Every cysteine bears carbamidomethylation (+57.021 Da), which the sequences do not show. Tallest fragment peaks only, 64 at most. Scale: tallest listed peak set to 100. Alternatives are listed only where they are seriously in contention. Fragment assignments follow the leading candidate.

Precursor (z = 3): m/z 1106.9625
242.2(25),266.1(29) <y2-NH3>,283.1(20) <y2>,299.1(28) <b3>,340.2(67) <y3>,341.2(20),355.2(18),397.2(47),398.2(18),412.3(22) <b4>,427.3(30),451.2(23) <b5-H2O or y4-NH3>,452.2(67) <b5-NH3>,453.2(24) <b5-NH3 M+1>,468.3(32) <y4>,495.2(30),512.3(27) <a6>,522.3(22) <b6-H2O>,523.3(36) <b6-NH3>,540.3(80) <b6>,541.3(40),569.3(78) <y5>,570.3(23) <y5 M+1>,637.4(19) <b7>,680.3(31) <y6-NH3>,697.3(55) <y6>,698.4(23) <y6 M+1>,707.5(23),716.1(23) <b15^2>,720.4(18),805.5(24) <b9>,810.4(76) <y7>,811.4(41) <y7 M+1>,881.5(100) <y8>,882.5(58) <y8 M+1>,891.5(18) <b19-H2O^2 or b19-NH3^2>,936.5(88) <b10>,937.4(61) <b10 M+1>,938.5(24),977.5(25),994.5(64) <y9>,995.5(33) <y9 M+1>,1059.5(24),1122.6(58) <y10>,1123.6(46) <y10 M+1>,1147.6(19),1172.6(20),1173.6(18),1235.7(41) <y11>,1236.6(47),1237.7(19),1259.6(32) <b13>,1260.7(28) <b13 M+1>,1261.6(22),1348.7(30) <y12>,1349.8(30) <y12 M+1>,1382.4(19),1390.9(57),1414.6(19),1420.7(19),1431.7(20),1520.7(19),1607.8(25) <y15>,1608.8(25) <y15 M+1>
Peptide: QGLLGAPPAMPLLNGPALSTALLQLALQTQGQK[Label:13C(6)15N(2)]
Confidence: 99%
Next best: none
Chemical formula: C142[13C]6H252N38[15N]2O43S
Precursor error: +1.0 ppm
Share of listed intensity explained: 71%
Backbone bonds with an ion: 20 of 32
Protein: Ribonucleoprotein PTB-binding 1 (RAVER1, Q8IY67)
Position in protein: 359-391
Protein's organism: Homo sapiens
Observed mass: 3317.866 Da
Order taken from the database: Q1-L3, G5-A6, P8-A9, P11-L13, N14-G15, P16-L18, S19-A21, Q32-K33

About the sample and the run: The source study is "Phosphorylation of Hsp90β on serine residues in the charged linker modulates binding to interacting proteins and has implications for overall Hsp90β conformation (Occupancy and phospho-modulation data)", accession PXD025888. Sample from Homo sapiens. Tandem mass spectra were obtained on Orbitrap Fusion. MS2 resolution: low (0.5 m/z tolerance).